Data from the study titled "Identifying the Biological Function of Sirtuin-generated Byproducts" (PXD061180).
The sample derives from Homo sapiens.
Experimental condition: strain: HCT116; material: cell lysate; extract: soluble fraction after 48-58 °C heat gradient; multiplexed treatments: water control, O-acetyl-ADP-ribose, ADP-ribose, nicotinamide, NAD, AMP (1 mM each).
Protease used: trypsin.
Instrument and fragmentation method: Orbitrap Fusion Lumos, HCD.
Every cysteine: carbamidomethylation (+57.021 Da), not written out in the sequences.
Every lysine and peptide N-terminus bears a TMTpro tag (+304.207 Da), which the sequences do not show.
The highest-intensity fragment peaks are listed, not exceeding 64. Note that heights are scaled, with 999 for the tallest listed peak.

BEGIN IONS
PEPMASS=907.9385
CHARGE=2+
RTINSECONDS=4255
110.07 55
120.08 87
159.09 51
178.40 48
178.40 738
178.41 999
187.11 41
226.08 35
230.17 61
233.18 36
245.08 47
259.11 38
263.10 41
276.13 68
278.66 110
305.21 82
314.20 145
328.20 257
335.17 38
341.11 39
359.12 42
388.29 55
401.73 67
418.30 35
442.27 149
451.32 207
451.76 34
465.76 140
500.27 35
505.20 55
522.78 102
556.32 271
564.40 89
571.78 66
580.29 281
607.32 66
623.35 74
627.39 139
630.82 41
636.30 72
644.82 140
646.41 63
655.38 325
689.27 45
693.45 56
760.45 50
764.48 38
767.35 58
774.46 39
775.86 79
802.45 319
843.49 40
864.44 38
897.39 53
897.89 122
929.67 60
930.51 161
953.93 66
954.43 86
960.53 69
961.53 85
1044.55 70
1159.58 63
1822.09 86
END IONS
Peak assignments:
  442.27 b1 +H
  556.32 b2 +N
  655.38 b3 +V
  802.45 b4 +F
  930.51 b5 +Q
  1044.55 b6 +N
  522.78 b6^2
  1159.58 b7 +D
  580.29 b7^2
  644.82 b8^2 +E
  775.86 b10^2 +FD
  571.78 b7-NH3^2
  636.30 b8-NH3^2
  767.35 b10-NH3^2
  627.39 a3
  774.46 a4
  341.11 internal NDE-H2O
  359.12 internal NDE
  505.20 internal FQND
  110.07 imm. H
  120.08 imm. F
  305.21 whole tag
Top hit: HNVFQNDEFDVF
How sure: 0.99
Other candidates: -
Formula: C77[13C]7H116N18[15N]2O25; Matched intensity: 37%; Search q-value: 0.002; Protein match: Activating signal cointegrator 1 complex subunit 2 (ASCC2, Q9H1I8); Organism: Homo sapiens